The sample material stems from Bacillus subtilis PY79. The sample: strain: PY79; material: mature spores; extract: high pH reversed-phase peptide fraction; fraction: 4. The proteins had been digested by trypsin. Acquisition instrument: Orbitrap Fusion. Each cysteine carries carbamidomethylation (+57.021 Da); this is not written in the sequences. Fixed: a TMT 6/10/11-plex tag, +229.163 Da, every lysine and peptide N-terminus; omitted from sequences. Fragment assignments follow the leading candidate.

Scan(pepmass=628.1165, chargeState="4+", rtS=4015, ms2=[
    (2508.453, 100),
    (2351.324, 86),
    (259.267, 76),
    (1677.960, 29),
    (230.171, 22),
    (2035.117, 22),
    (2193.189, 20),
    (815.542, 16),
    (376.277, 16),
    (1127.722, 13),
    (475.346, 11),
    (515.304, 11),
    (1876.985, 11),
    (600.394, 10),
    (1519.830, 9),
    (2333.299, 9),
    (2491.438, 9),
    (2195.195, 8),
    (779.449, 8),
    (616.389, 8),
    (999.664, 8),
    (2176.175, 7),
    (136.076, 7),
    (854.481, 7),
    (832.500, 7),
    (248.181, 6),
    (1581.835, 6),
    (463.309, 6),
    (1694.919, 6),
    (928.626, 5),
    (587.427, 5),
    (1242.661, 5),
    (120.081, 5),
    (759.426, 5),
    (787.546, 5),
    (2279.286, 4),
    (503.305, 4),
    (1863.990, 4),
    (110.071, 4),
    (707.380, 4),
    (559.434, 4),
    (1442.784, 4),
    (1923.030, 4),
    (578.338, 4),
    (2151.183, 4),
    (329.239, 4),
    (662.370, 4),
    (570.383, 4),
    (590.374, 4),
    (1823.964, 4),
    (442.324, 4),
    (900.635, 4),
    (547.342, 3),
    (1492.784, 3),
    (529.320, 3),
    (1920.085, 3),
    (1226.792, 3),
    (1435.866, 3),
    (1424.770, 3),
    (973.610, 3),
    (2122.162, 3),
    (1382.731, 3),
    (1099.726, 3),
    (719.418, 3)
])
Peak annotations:
ion	m/z
y1	376.277
y2	475.346
y3	590.374
y4	719.418
y5	832.500
y10	1382.731
y12	1581.835
y13	1694.919
y14	1823.964
y15	1923.030
b1	587.427
b3	815.542
b4	928.626
b5	999.664
b6	1127.722
b7	1226.792
b11	1677.960
b13	1920.085
b14	2035.117
y11-H2O	1492.784
a1	559.434
a3	787.546
a4	900.635
a6	1099.726
whole tag	230.171
Call: KVEIAQVNTVDIEDVK plus a sodium ion in place of a proton (+21.982 Da), site not determined (confidence 0.90)
Species: Bacillus subtilis
Neutral mass: 2508.437 Da